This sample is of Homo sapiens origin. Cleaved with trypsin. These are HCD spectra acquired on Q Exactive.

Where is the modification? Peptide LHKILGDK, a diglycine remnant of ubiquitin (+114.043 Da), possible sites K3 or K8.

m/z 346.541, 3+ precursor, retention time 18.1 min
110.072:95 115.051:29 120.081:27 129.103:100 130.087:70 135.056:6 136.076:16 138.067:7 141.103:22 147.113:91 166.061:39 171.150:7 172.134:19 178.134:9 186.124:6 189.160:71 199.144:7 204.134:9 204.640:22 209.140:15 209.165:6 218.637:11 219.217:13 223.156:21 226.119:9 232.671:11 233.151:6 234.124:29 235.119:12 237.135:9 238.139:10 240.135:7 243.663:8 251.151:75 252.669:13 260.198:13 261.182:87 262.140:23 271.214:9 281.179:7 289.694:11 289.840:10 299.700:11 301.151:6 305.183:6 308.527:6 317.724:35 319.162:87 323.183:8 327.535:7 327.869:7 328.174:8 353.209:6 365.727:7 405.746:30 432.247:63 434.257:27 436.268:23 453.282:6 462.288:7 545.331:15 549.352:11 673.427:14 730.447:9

The ion evidence from y1 at 147.113, y3 at 319.162 and y4 at 432.247 matches a modified K3 and not a modification on K8. Assigned site K3: LHK[+114.0429]ILGDK.

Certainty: very high, 99%
Matched peaks: {"110.072": "immonium H", "129.103": "y1-H2O", "130.087": "y1-NH3", "147.113": "y1", "223.156": "a2", "251.151": "b2", "262.140": "y2", "301.151": "y3-H2O", "319.162": "y3", "432.247": "y4", "545.331": "y5"}